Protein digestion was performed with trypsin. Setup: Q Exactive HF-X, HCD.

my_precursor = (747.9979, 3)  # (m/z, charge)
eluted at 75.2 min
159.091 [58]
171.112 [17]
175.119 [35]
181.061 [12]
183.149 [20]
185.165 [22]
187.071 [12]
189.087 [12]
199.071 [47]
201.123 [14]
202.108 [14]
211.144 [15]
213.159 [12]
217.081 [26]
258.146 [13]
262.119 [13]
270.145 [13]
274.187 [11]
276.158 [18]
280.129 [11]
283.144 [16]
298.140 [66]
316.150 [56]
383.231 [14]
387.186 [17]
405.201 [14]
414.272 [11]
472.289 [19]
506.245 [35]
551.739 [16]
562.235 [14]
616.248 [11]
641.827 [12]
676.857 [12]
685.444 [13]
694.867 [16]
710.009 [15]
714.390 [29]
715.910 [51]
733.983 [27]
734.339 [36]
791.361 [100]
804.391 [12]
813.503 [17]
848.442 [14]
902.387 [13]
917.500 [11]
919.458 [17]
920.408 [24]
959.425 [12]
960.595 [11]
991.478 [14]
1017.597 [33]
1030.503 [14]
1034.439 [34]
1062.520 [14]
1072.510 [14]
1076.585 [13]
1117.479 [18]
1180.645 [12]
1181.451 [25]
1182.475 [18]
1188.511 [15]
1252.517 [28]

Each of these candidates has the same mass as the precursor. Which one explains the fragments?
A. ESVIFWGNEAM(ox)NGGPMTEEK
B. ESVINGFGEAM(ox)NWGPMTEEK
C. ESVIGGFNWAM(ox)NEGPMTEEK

The peptide is ESVIGGFNWAM(ox)NEGPMTEEK (C).

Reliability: 99%
Labelled peaks: 276.16 y2; 405.20 y3; 506.25 y4; 734.34 y6; 791.36 y7; 920.41 y8; 1034.44 y9; 1252.52 y11; 217.08 b2; 316.15 b3; 804.39 b8; 258.15 y2-18; 387.19 y3-18; 902.39 y8-18; 1117.48 y10-64; 199.07 b2-18; 298.14 b3-18; 189.09 a2; 171.11 IG internal; 185.17 VI-28 internal; 187.07 EG internal; 213.16 VI internal; 262.12 FN internal; 159.09 Imm-W